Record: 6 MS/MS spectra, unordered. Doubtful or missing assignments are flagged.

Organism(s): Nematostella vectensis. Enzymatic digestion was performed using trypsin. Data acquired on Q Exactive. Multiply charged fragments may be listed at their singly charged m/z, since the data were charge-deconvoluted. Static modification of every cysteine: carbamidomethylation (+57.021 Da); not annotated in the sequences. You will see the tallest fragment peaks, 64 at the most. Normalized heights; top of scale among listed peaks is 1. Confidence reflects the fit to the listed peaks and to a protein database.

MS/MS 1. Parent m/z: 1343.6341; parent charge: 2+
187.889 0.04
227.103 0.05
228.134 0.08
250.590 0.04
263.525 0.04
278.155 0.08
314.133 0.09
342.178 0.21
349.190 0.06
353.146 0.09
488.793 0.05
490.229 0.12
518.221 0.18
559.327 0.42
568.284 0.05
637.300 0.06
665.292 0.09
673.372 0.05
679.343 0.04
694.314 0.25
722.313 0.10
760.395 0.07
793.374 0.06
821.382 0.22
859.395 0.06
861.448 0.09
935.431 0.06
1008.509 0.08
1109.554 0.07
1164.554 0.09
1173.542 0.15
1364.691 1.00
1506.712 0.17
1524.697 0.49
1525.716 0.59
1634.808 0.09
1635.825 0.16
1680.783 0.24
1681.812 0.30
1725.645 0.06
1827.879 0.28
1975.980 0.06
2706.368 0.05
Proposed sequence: [Carbamyl]-AINPESGFFGVCPGTTFTSNPIAMK, 0.85
Modified residues: carbamylation on the N-terminus
Measured neutral mass: 2685.254 Da
Marked peaks: 227.103 -> internal-PE | 228.134 -> b2 | 278.155 -> y2 | 314.133 -> internal-PES | 342.178 -> b3 | 349.190 -> y3 | 518.221 -> internal-PESGF | 559.327 -> y5 | 637.300 -> b6-H2O | 665.292 -> internal-PESGFF | 673.372 -> y6 | 694.314 -> b7-H2O | 760.395 -> y7 | 859.395 -> b8 | 861.448 -> y8 | 1008.509 -> y9 | 1109.554 -> y10 | 1164.554 -> y22-NH3²⁺ | 1364.691 -> y13 | 1506.712 -> y14-H2O | 1524.697 -> y14 | 1680.783 -> y16 | 1827.879 -> y17

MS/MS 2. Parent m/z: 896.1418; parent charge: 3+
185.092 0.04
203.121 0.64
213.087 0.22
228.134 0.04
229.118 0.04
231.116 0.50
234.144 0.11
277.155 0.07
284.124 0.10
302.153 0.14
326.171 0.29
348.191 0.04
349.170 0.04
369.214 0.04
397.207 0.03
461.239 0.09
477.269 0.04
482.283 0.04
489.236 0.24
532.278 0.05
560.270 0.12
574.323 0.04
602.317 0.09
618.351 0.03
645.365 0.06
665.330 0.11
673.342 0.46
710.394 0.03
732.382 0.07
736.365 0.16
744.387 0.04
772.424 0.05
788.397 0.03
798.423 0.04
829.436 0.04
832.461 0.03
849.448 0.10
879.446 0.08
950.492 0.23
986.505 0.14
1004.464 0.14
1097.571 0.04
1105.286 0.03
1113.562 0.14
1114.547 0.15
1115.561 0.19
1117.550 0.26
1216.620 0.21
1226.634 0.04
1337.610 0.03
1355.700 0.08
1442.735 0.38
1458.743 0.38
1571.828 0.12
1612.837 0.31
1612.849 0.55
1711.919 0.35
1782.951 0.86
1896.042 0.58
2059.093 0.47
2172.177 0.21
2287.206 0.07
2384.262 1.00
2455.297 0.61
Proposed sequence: MVAPDLYIAVGISGAIQHLAGMKDSK as its M+1 isotope, 0.99
Modified residues: none
Measured neutral mass: 2685.404 Da (M+1 peak)
Marked peaks: 185.092 -> internal-PD-CO | 203.121 -> a2 | 213.087 -> internal-PD | 228.134 -> internal-AVG | 229.118 -> internal-DL | 231.116 -> b2 | 234.144 -> y2 | 277.155 -> internal-LY | 284.124 -> internal-APD | 302.153 -> b3 | 326.171 -> internal-PDL | 348.191 -> internal-YIA | 349.170 -> y3 | 397.207 -> internal-APDL | 477.269 -> y4 | 489.236 -> internal-PDLY | 602.317 -> internal-PDLYI | 665.330 -> y6 | 736.365 -> y7 | 798.423 -> y16-NH3²⁺ | 849.448 -> y8 | 986.505 -> y9 | 1226.634 -> b24²⁺ | 1355.700 -> y13 | 1442.735 -> y14 | 1458.743 -> b15 | 1571.828 -> b16 | 1612.849 -> y16 | 1711.919 -> y17 | 1782.951 -> y18 | 1896.042 -> y19 | 2059.093 -> y20 | 2172.177 -> y21 | 2287.206 -> y22 | 2384.262 -> y23 | 2455.297 -> y24

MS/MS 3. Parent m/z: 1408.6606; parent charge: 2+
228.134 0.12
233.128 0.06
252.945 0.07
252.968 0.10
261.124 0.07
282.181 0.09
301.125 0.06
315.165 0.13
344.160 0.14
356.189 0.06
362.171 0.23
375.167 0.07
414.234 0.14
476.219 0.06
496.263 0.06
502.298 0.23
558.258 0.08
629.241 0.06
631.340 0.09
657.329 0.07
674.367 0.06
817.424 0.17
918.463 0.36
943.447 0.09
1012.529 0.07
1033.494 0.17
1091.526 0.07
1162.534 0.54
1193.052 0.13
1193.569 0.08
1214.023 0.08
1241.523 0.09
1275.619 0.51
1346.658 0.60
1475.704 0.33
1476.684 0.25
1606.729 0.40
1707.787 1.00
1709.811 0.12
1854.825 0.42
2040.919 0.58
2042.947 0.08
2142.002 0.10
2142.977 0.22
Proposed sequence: VSINPYTWFTMEALEDTWENLQK as its M+1 isotope, 0.65; alternatively VSIN[Deamidated]PYTWFTMEALEDTWENLQK, 0.25
Measured neutral mass: 2815.307 Da (M+1 peak)
Marked peaks (top candidate): 228.134 -> internal-IN | 233.128 -> internal-PY-CO | 261.124 -> internal-PY | 282.181 -> b3-H2O | 315.165 -> internal-SIN | 344.160 -> internal-PYT-H2O | 362.171 -> internal-PYT | 375.167 -> internal-NPY | 414.234 -> b4 | 502.298 -> y4 | 631.340 -> y5 | 657.329 -> b6-NH3 | 817.424 -> y6 | 918.463 -> y7 | 1033.494 -> y8 | 1091.526 -> b9-NH3 | 1162.534 -> y9 | 1275.619 -> y10 | 1346.658 -> y11 | 1475.704 -> y12 | 1606.729 -> y13 | 1707.787 -> y14 | 2040.919 -> y16 | 2142.002 -> y17

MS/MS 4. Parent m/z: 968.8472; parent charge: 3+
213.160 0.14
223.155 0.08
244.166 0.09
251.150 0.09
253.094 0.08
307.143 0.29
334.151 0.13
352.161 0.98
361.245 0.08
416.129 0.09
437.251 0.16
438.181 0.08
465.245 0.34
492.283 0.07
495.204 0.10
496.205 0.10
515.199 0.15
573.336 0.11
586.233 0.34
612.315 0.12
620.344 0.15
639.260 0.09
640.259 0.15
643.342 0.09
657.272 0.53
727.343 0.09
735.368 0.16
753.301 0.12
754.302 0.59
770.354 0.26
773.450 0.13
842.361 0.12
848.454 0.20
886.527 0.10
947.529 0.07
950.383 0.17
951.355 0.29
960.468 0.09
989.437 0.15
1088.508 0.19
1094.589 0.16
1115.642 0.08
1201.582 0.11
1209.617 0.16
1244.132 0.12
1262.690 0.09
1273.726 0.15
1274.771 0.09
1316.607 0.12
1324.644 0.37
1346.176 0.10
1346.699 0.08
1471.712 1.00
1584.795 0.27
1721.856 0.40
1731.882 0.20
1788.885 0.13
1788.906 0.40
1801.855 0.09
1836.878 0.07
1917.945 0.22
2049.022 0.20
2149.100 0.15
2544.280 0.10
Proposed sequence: VIFGPELVM[Oxidation]LGPDEQFTQLSISGGKPK as its M+1 isotope, 0.98
Modified residues: oxidation on M9
Measured neutral mass: 2903.520 Da (M+1 peak)
Marked peaks: 213.160 -> b2 | 244.166 -> y2 | 573.336 -> y6 | 643.342 -> b6 | 773.450 -> y8 | 886.527 -> y9 | 1115.642 -> y11 | 1244.132 -> y23²⁺ | 1262.690 -> y12 | 1346.176 -> y25²⁺ | 1731.882 -> y16 | 1788.885 -> b16 | 1788.906 -> y17 | 2049.022 -> y19 | 2544.280 -> y24

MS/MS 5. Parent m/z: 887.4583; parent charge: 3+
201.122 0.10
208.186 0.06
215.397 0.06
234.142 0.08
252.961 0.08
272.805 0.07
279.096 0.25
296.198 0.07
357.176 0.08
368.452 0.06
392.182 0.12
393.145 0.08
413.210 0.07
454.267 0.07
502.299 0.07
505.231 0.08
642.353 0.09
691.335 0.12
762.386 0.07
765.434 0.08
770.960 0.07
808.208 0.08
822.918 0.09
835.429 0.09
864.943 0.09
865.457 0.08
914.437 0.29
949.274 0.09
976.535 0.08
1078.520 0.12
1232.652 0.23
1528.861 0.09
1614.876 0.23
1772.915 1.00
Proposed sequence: YDIFEDFISPVVAASTFLHTAVSK as its M+3 isotope, 0.90
Modified residues: none
Measured neutral mass: 2659.353 Da (M+3 peak)
Marked peaks: 234.142 -> y2 | 279.096 -> b2 | 296.198 -> internal-PVV | 392.182 -> b3 | 642.353 -> y6 | 1232.652 -> y12 | 1614.876 -> y16

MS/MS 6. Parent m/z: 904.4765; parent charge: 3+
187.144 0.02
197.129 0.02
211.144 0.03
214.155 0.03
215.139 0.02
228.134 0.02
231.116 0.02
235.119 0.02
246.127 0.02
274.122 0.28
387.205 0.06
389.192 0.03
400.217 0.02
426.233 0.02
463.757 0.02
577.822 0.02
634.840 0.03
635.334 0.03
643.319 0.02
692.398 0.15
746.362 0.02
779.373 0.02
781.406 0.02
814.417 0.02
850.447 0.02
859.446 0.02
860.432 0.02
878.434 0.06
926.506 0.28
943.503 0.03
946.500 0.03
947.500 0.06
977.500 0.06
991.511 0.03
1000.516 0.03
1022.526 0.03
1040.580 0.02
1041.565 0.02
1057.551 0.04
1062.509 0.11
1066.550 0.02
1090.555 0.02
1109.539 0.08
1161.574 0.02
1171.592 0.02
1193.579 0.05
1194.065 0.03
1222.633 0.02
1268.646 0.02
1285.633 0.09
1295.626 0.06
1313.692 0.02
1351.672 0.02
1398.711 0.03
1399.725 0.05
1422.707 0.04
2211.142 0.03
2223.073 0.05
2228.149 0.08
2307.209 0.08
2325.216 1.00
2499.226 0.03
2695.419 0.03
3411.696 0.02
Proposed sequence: [Carbamyl]-VMLPPGHGPITGLINNMPHPFSTLK, 0.40
Measured neutral mass: 2710.408 Da
Marked peaks: 187.144 -> internal-IT-CO | 197.129 -> internal-IT-H2O | 211.144 -> internal-LP | 215.139 -> internal-IT | 228.134 -> internal-IN | 235.119 -> internal-PH | 246.127 -> a2 | 274.122 -> b2 | 387.205 -> b3 | 389.192 -> internal-PPGH | 463.757 -> y8²⁺ | 643.319 -> y11²⁺ | 692.398 -> y6 | 926.506 -> y8 | 1057.551 -> y9 | 1171.592 -> y10 | 1285.633 -> y11 | 1313.692 -> b13 | 1398.711 -> y12 | 2211.142 -> y21-NH3 | 2228.149 -> y21 | 2307.209 -> y22-H2O | 2325.216 -> y22